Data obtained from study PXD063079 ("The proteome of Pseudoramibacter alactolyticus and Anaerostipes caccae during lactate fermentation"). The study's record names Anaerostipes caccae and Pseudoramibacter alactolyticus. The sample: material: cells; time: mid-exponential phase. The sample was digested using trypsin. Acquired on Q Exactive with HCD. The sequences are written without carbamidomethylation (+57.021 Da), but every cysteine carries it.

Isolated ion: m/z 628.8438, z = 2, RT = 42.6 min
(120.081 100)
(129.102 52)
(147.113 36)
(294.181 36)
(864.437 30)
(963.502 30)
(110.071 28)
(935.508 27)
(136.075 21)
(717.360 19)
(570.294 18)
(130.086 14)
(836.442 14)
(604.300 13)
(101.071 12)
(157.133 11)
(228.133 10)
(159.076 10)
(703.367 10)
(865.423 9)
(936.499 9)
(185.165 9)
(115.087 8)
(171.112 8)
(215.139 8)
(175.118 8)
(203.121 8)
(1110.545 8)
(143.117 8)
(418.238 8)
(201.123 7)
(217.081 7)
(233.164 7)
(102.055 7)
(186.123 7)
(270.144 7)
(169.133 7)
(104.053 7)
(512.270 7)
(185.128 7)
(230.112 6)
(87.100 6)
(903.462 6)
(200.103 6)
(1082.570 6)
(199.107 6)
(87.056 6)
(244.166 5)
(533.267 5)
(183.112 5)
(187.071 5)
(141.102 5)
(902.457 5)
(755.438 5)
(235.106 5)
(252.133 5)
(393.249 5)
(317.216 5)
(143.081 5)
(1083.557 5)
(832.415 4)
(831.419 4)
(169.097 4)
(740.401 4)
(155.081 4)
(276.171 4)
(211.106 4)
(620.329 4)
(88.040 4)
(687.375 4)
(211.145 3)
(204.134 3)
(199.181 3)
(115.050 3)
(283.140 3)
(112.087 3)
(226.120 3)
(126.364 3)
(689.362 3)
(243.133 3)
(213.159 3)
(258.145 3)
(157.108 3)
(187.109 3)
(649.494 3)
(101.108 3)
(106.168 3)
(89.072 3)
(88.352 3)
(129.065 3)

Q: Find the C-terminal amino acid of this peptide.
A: The residue is lysine (K).

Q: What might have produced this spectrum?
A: RGIAGDFFVFK - very strong

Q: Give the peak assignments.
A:
- immonium F, 120.081
- y1-H2O, 129.102
- y1, 147.113
- y2, 294.181
- b8, 864.437
- b9, 963.502
- a9, 935.508
- b7, 717.360
- b6, 570.294
- y1-NH3, 130.086
- a8, 836.442
- y10-H2O, 1082.570
- y3, 393.249
- y10-NH3, 1083.557
- y2-H2O, 276.171
- prec-NH3(2+), 620.329
- immonium D, 88.040
- immonium R-NH3, 112.087
- immonium K, 101.108

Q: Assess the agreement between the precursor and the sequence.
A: Error in ppm: +1.4 (calculated m/z 628.8429).

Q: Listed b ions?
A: b6, b7, b8 and b9.

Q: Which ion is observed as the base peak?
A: It is immonium F at m/z 120.081: the immonium ion of phenylalanine.

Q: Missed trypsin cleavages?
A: Missed cleavages: 1; C-terminal to R1.